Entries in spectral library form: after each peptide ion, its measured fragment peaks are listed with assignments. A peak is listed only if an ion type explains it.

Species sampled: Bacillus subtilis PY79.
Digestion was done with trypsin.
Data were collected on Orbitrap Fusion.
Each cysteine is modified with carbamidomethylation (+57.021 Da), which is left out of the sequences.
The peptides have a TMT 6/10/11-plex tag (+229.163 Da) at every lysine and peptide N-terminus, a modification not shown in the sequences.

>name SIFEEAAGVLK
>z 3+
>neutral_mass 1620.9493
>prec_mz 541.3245
m/z,rel. int.,assignment
102.055,13,Imm-E
120.081,25,Imm-F
230.171,100,intact tag
376.277,80,y1
430.287,22,b2
489.361,79,y2
577.356,35,b3
588.430,11,y3
645.451,33,y4
706.399,53,b4
716.489,13,y5
807.447,10,a5
835.442,89,b5
906.479,31,b6
977.516,14,b7
1034.537,31,b8
Probability: 0.99

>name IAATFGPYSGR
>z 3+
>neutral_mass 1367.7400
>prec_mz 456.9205
m/z,rel. int.,assignment
120.081,100,Imm-F
136.076,10,Imm-Y
155.082,12,int. GP
158.092,7,y1-NH3
175.119,12,y1
230.170,34,intact tag
232.141,6,y2
233.129,18,int. PY-CO
261.124,5,int. PY
302.147,8,y3-NH3
315.260,20,a1
319.173,32,y3
343.255,38,b1
386.297,7,a2
414.292,68,b2
465.210,5,y4-NH3
482.237,65,y4
485.330,83,b3
558.383,16,a4
562.263,6,y5-NH3
568.367,54,b4-H2O
579.290,74,y5
586.378,72,b4
619.287,6,y6-NH3
636.312,59,y6
783.381,11,y7
790.468,9,b6
Probability: 0.99

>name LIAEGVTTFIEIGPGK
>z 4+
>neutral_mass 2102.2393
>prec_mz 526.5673
m/z,rel. int.,assignment
102.055,8,Imm-E
120.081,27,Imm-F
215.140,6,int. IE-CO
230.171,28,intact tag
243.134,8,int. IE
249.124,6,int. TF
343.255,16,b1
376.277,48,y1
433.298,62,y2
456.339,25,b2
530.351,100,y3
587.373,58,y4
656.420,33,b4
700.457,17,y5
713.441,98,b5
784.514,6,a6
812.509,34,b6
829.501,12,y6
895.544,11,b7-H2O
996.594,33,b8-H2O
1143.661,12,b9-H2O
Probability: 0.99

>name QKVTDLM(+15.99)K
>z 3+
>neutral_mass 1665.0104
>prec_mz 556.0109
m/z,rel. int.,assignment
230.171,46,intact tag
376.277,21,y1
459.314,12,y2-CH4SO
572.399,20,y3-CH4SO
687.428,13,y4-CH4SO
687.494,11,a2
715.489,15,b2
786.562,18,a3
788.474,14,y5-CH4SO
814.558,14,b3
915.609,8,b4
1002.637,31,a5
1030.632,100,b5
1115.719,23,a6
1143.714,15,b6
1226.752,9,b7-CH4SO
1666.021,23,precursor
Probability: 0.99

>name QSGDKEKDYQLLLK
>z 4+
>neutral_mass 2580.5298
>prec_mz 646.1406
m/z,rel. int.,assignment
230.171,16,intact tag
376.277,12,y1
489.361,11,y2
602.446,8,y3
617.311,6,b4
715.529,6,y4
1006.652,8,y6
1575.898,35,b8
1738.956,5,b9
1839.027,11,a10
1867.020,32,b10
1952.102,8,a11
1965.239,10,y10
1980.117,23,b11
2093.179,12,b12
2224.312,5,y13
2581.543,100,precursor
Probability: 0.99

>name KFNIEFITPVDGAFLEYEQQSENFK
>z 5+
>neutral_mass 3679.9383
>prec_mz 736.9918
m/z,rel. int.,assignment
120.081,28,Imm-F
136.075,11,Imm-Y
230.171,21,intact tag
312.156,13,int. PVD
376.277,34,y1
523.346,19,y2
637.389,18,y3
766.433,9,y4
848.540,14,b3
853.464,18,y5
933.629,9,a4
961.621,11,b4
1062.674,10,a5
1090.668,92,b5
1209.743,15,a6
1237.741,100,b6
1322.823,9,a7
1350.823,69,b7
1433.861,54,b8-H2O
1451.871,93,b8
1820.039,10,b12
1891.074,9,b13
Probability: 0.99